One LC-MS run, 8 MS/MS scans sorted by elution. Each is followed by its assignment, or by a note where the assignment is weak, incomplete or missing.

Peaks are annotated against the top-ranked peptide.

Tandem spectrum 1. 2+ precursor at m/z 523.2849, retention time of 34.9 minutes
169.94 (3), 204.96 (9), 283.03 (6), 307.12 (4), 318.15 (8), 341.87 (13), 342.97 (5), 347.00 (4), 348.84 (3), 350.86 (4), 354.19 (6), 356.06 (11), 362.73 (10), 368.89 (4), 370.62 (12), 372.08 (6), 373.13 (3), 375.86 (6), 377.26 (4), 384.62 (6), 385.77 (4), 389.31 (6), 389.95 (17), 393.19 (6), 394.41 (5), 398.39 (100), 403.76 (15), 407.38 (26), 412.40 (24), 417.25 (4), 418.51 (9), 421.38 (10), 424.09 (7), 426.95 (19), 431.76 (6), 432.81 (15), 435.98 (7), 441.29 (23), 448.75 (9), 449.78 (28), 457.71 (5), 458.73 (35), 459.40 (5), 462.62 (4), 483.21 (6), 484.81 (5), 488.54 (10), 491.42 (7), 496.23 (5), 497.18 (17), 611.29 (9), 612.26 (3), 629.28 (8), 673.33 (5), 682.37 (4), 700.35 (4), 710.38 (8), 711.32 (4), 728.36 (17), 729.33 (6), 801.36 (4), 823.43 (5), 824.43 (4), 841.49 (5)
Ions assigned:
mz,ion
204.96,y(2) +GE
318.15,y(3) +L
417.25,y(4) +V
673.33,y(6) +KQ
458.73,y(8)++ +SR
629.28,b(5)
728.36,b(6) +V
841.49,b(7) +L
421.38,b(7)++
356.06,b(3)-NH3
483.21,b(4)-H2O
611.29,b(5)-H2O
710.38,b(6)-H2O
823.43,b(7)-H2O
449.78,b(8)++ or y(8)-H2O++
729.33,b(6) isotope
Interpretation: ESRKQVLGE - good, 95%
Bonds covered: 5 of 8
Species: Schizosaccharomyces pombe

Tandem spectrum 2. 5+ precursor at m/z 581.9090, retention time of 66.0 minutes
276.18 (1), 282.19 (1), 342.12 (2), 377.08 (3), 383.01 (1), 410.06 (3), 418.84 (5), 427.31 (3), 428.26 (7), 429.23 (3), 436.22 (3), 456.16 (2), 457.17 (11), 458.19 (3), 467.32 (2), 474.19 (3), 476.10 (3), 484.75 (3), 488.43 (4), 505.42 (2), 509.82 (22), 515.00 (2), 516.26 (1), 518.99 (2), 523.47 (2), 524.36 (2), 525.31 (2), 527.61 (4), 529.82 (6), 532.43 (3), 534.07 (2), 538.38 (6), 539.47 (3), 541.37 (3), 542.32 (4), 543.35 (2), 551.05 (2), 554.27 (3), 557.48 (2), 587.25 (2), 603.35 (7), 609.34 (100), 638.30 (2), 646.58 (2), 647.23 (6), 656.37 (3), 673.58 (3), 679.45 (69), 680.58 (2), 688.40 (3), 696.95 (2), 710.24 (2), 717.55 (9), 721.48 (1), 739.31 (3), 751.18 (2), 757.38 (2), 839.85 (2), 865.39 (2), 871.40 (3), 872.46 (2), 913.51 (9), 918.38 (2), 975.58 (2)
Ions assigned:
mz,ion
609.34,y(17)+++
679.45,y(19)+++ +PL
717.55,y(20)+++ +N
656.37,b(6)
757.38,b(7) +T
871.40,b(8) +N
739.31,b(7)-H2O
872.46,b(8) isotope
Interpretation: ASHQMTTNPLPPLVHKPHSVGKPFGVE - good, 90%
Bonds covered: 4 of 26
Species: Schizosaccharomyces pombe

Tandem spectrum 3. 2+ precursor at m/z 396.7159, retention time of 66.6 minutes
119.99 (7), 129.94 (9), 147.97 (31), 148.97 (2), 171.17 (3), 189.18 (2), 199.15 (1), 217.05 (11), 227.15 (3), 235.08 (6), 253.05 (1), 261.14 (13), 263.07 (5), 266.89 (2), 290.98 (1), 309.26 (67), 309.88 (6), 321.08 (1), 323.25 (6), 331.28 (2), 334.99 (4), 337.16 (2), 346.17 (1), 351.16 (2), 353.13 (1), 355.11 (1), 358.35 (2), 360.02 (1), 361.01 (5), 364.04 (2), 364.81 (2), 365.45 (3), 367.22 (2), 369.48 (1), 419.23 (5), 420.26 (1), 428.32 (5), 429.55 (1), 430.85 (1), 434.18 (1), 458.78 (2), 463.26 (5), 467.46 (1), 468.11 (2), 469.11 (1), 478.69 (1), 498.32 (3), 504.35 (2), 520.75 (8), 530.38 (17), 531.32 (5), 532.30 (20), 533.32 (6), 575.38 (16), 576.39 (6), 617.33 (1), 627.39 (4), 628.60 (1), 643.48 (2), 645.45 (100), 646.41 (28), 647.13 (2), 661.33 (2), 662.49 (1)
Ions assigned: none made
Interpretation: no peptide assigned

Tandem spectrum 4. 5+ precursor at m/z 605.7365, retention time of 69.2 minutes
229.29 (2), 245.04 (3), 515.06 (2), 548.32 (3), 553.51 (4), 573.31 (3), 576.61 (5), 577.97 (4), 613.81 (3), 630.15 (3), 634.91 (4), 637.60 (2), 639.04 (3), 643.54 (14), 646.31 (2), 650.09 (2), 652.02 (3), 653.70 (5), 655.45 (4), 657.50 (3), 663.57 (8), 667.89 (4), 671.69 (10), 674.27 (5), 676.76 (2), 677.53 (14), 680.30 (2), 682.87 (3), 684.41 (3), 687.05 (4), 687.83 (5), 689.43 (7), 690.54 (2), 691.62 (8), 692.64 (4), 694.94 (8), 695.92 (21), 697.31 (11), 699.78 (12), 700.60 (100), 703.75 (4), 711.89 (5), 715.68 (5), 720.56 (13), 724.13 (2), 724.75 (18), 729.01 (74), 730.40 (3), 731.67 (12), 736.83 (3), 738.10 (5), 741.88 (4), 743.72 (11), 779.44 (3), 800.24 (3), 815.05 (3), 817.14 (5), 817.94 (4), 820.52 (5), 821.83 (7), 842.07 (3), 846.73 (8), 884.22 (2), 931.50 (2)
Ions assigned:
mz,ion
689.43,y(6)
931.50,y(8) +NK
677.53,y(18)+++
700.60,y(19)+++ +A
743.72,y(20)+++ +Q
690.54,y(6) isotope
Interpretation: LDNIRNAQAAIRSSKQTLINKVKAQDE - good, 90%
Bonds covered: 5 of 26
Species: Schizosaccharomyces pombe

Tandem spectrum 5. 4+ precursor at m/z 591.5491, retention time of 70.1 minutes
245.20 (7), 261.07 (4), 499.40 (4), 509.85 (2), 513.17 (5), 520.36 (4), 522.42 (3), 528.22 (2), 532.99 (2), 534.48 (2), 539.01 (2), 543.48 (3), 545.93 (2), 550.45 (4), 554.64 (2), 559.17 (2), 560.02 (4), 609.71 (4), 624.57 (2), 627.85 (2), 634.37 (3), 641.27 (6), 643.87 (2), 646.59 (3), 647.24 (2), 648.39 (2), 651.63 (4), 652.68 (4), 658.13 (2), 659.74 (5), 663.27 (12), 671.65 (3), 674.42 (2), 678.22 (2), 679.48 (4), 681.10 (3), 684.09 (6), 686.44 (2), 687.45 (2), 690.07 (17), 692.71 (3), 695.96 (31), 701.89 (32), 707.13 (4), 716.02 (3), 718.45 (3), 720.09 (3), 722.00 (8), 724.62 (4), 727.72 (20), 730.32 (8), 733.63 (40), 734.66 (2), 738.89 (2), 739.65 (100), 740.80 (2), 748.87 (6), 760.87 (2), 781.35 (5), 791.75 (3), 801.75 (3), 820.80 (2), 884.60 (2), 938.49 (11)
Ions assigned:
mz,ion
261.07,y(2) +LE
781.35,y(7)
550.45,b(5)
701.89,b(20)+++
663.27,y(13)++ or b(12)++
739.65,b(21)+++ or b(14)-H2O++
Interpretation: LNHGQRYGLLGDNGSGKSTFLE - good, 95%
Bonds covered: 3 of 21
Species: Schizosaccharomyces pombe

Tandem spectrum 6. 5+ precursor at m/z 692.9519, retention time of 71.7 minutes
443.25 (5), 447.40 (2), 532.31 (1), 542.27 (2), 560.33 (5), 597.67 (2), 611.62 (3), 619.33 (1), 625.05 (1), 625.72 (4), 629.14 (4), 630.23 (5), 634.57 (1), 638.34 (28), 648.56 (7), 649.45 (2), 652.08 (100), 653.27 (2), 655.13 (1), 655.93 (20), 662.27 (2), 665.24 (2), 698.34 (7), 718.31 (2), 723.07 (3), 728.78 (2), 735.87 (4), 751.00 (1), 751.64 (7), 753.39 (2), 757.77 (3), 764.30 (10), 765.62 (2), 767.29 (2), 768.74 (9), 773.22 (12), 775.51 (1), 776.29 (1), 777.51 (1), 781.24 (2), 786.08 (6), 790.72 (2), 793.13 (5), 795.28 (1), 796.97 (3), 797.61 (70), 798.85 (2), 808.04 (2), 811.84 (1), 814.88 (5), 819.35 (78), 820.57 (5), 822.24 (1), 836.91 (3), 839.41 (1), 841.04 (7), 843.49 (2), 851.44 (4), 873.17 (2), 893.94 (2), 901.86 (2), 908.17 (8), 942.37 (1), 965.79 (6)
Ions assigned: none made
Interpretation: unassigned

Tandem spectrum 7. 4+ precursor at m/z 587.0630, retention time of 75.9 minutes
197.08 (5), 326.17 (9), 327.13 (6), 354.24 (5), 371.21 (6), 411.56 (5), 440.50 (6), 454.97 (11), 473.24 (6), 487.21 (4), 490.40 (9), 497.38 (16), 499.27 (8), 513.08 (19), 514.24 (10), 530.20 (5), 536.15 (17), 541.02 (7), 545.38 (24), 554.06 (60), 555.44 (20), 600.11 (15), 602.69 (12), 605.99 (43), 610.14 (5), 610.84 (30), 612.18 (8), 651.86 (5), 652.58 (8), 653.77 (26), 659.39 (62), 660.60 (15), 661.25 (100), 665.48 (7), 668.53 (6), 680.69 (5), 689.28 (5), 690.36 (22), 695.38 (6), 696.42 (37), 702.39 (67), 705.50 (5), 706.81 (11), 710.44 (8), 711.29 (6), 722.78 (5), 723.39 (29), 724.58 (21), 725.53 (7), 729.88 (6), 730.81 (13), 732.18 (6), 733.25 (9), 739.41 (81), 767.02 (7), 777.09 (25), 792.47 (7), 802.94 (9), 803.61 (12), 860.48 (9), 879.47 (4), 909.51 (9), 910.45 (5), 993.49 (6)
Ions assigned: none made
Interpretation: none found

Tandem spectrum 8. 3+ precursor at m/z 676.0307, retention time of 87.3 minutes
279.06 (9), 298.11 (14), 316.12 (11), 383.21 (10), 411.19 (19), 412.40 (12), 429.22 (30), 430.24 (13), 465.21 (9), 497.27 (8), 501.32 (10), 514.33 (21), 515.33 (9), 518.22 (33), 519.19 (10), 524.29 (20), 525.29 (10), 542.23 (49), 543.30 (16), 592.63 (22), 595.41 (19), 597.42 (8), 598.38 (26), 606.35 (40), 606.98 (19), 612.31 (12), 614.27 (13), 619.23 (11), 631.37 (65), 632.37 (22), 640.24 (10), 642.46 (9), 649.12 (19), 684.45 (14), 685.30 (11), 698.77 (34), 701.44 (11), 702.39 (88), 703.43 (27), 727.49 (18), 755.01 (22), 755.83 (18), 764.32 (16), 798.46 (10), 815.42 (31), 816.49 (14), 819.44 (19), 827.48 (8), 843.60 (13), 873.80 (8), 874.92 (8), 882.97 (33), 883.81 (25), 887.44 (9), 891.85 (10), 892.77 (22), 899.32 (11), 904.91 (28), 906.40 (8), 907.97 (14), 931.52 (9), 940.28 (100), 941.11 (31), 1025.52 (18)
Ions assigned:
mz,ion
518.22,y(5)
631.37,y(6) +L
702.39,y(7) +A
815.42,y(8) +L
843.60,y(15)++
598.38,b(5)
1025.52,b(9)
606.35,b(10)++ +W
698.77,b(12)++ +LA
755.01,b(13)++ +L
819.44,b(14)++ +K
940.28,b(17)++ +NGA
798.46,y(8)-NH3
597.42,b(10)-H2O++
519.19,y(5) isotope
632.37,y(6) isotope
703.43,y(7) isotope
816.49,y(8) isotope
Interpretation: IVQKEPSGWWLALKNGAE - firm, 99%
Bonds covered: 9 of 17
Species: Schizosaccharomyces pombe

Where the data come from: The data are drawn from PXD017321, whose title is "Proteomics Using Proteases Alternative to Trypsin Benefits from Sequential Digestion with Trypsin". Biological source: Schizosaccharomyces pombe OY26. Sample details: strain: oy26; material: whole cell lysate; extract: in-gel digest with GluC. Proteins were digested with Glu-C. Acquired on LTQ Orbitrap Elite with CID. Fragment masses are of low resolution, good to about 0.5 m/z.